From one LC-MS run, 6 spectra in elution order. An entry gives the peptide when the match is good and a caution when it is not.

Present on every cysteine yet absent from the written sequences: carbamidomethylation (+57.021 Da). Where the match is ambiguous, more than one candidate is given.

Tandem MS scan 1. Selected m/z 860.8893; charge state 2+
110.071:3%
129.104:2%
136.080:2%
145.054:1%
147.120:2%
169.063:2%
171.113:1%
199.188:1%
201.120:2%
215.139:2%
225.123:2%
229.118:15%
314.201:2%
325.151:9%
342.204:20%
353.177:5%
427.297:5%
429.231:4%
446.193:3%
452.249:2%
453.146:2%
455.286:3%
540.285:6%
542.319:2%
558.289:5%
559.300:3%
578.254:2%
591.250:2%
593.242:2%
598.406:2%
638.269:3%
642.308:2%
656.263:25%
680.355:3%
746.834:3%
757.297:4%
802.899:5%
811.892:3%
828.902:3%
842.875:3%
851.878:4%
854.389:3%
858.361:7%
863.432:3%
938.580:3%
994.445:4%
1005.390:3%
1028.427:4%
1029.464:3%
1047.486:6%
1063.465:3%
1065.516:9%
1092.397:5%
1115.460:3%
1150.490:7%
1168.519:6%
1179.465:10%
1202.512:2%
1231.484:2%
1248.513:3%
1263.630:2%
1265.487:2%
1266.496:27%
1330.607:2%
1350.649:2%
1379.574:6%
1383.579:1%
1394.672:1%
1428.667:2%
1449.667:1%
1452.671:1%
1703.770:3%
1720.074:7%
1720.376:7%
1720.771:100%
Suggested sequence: VELLSSSM[+15.9949]TTPTSS[+79.9663]GK [leaning]; or VELLSSSM[+15.9949]TTPTS[+79.9663]SGK [doubtful]; or VELLSSSM[+15.9949]TTPT[+79.9663]SSGK [doubtful]
Peaks accounted for (top candidate): 656.263: y6+, 858.361: y8+, 1005.390: y9+, 1179.465: y11+, 1266.496: y12+, 1379.574: y13+, 746.834: y14++, 229.118: b2+, 342.204: b3+, 455.286: b4+, 542.319: b5+, 1065.516: b10+, 1263.630: b12+, 1350.649: b13+, 558.289: y6-H3PO4+, 994.445: y10-H3PO4+, 1028.427: y10-CH4SO+, 1115.460: y11-CH4SO+, 1168.519: y12-H3PO4+, 1394.672: y14-H3PO4+, 1428.667: y14-CH4SO+, 201.120: a2+, 811.892: prec-H3PO4++, 851.878: prec-H2O++, 1720.771: prec+

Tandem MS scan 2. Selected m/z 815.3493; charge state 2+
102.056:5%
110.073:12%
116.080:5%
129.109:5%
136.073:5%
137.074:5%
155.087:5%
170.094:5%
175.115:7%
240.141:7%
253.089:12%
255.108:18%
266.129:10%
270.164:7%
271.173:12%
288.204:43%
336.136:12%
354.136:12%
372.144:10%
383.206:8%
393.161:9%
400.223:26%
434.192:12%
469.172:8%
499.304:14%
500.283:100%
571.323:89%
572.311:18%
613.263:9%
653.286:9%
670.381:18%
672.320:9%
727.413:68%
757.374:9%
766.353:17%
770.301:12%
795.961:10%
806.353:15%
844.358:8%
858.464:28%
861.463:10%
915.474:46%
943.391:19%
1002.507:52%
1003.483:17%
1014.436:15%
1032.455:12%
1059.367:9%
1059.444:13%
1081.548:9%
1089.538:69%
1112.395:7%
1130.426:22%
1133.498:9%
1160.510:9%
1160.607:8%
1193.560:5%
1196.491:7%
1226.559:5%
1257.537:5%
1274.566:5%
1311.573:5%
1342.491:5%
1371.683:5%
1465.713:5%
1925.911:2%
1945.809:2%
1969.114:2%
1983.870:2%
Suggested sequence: TSS[+79.9663]NASSGMGVAPDIR [tentative]; or TS[+79.9663]SNASSGMGVAPDIR [doubtful]; or T[+79.9663]SSNASSGMGVAPDIR [doubtful]
Peaks accounted for (top candidate): 288.204: y2+, 500.283: y4+, 571.323: y5+, 670.381: y6+, 727.413: y7+, 858.464: y8+, 915.474: y9+, 1002.507: y10+, 1089.538: y11+, 1130.426: b12+, 1342.491: b14+, 271.173: y2-NH3+, 672.320: y14-H3PO4++, 1032.455: b12-H3PO4+, 1112.395: b12-H2O+, 766.353: prec-H3PO4++, 806.353: prec-H2O++

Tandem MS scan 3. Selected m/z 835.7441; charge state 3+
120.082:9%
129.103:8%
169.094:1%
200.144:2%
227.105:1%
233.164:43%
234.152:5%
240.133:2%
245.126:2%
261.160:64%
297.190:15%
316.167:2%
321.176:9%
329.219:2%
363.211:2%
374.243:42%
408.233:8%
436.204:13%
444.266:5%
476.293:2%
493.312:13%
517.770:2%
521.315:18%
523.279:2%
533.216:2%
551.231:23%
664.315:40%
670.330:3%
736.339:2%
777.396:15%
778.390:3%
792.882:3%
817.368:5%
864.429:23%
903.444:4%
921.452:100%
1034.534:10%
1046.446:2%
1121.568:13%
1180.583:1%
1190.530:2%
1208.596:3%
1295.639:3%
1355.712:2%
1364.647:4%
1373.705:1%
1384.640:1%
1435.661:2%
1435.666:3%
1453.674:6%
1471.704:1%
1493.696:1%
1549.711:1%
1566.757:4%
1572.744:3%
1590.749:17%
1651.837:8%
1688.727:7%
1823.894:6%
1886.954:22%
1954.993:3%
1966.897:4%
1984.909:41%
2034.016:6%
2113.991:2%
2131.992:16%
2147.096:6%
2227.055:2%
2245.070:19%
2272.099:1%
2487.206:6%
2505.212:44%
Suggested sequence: LFLFPAKPES[+79.9663]SSSLGSLLDDSSK [fairly confident]; or LFLFPAKPESS[+79.9663]SSLGSLLDDSSK [doubtful]
Mods: phosphorylation on S10 | Theoretical neutral mass: 2504.2088 Da | Error: +0.7 ppm | Explained intensity: 89%
Peaks accounted for (top candidate): 321.176: y3+, 436.204: y4+, 551.231: y5+, 664.315: y6+, 777.396: y7+, 864.429: y8+, 921.452: y9+, 1034.534: y10+, 517.770: y10++, 1121.568: y11+, 1208.596: y12+, 1295.639: y13+, 1688.727: y16+, 1984.909: y19+, 2131.992: y20+, 2245.070: y21+, 261.160: b2+, 374.243: b3+, 521.315: b4+, 1384.640: b12+, 1471.704: b13+, 736.339: b13++, 792.882: b14++, 1954.993: b18+, 2272.099: b21+, 129.103: y1-H2O+, 533.216: y5-H2O+, 903.444: y9-H2O+, 1364.647: y14-H3PO4+, 1493.696: y15-H3PO4+, 1590.749: y16-H3PO4+, 1886.954: y19-H3PO4+, 1966.897: y19-H2O+, 2034.016: y20-H3PO4+, 2113.991: y20-H2O+, 2147.096: y21-H3PO4+, 2227.055: y21-H2O+, 1373.705: b13-H3PO4+, 1453.674: b13-H2O+, 1566.757: b14-H2O+, 1823.894: b17-H2O+, 233.164: a2+, 2505.212: prec+, 227.105: PE internal, 245.126: FP internal, 297.190: PAK internal, 316.167: FPA internal, 120.082: immonium F

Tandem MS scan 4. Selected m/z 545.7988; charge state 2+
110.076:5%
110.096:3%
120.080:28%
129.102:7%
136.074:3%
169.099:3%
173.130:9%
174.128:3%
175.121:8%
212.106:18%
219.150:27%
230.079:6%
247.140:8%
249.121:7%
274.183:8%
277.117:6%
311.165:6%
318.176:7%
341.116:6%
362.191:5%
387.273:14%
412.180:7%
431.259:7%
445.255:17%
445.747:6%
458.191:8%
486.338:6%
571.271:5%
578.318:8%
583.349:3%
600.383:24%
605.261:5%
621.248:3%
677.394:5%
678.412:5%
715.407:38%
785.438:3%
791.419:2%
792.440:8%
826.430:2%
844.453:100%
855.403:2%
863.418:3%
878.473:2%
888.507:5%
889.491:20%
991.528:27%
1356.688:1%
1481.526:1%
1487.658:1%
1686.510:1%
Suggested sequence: VFEDNVLVR [confident]
Mods: none | Theoretical neutral mass: 1089.5819 Da | Error: +1.1 ppm | Explained intensity: 62%
Peaks accounted for: 175.121: y1+, 274.183: y2+, 387.273: y3+, 486.338: y4+, 600.383: y5+, 715.407: y6+, 844.453: y7+, 991.528: y8+, 247.140: b2+, 605.261: b5+, 583.349: y5-NH3+, 826.430: y7-H2O+, 219.150: a2+, 230.079: DN internal, 277.117: FE internal, 458.191: EDNV internal, 120.080: immonium F

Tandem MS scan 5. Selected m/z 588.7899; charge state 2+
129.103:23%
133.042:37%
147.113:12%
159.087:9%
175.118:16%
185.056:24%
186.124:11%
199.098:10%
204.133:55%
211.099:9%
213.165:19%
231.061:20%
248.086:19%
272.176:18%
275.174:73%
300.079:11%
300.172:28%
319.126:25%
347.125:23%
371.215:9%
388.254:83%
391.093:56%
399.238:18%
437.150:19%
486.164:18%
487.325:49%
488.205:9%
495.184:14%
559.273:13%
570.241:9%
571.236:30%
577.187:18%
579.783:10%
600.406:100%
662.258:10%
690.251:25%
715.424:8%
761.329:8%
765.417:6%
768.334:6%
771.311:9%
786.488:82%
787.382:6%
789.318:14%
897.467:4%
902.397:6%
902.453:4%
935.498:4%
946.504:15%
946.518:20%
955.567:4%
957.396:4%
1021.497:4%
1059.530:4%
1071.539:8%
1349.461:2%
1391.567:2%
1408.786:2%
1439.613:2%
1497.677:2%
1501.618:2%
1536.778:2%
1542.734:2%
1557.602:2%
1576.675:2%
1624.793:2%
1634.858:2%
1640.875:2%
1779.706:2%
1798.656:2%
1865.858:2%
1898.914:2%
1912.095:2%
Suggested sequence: DDCWLVIAGK [confident]
Mods: only the fixed ones | Theoretical neutral mass: 1175.5645 Da | Error: +0.6 ppm | Explained intensity: 66%
Peaks accounted for: 147.113: y1+, 204.133: y2+, 275.174: y3+, 388.254: y4+, 487.325: y5+, 600.406: y6+, 786.488: y7+, 946.518: y8+, 231.061: b2+, 391.093: b3+, 690.251: b5+, 789.318: b6+, 902.397: b7+, 129.103: y1-H2O+, 186.124: y2-H2O+, 771.311: b6-H2O+, 662.258: a5+, 761.329: a6+, 579.783: prec-H2O++, 272.176: WL-CO internal, 300.172: WL internal, 399.238: WLV internal, 559.273: CWLV internal, 133.042: immonium C(cam)

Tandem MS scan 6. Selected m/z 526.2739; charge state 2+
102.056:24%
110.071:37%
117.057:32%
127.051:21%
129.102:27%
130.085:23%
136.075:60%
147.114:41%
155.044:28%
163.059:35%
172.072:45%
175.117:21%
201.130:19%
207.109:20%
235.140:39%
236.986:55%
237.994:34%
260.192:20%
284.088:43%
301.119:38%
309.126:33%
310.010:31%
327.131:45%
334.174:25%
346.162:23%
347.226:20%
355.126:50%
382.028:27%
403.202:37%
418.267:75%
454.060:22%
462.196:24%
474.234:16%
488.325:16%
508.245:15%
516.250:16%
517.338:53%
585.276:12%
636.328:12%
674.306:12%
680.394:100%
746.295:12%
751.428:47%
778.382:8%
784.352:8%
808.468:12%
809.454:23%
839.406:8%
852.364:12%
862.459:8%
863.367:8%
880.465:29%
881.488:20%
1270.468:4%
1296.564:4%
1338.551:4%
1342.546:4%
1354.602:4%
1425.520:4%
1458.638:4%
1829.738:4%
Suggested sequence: GNEAYVASIK [confident]
Mods: none | Theoretical neutral mass: 1050.5346 Da | Error: -1.3 ppm | Explained intensity: 49%
Peaks accounted for: 147.114: y1+, 260.192: y2+, 347.226: y3+, 418.267: y4+, 517.338: y5+, 680.394: y6+, 751.428: y7+, 880.465: y8+, 172.072: b2+, 301.119: b3+, 129.102: y1-H2O+, 130.085: y1-NH3+, 862.459: y8-H2O+, 155.044: b2-NH3+, 284.088: b3-NH3+, 355.126: b4-NH3+, 334.174: AYV internal, 102.056: immonium E, 136.075: immonium Y

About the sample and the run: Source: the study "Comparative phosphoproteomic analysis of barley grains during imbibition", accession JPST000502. The sample: organism: Hordeum vulgare; strain: Golden Promise; material: embryo; extract: phosphopeptide enrichment (HAMMOC, titania). The protease used was trypsin. Measurements were performed with TripleTOF 5600 as the instrument.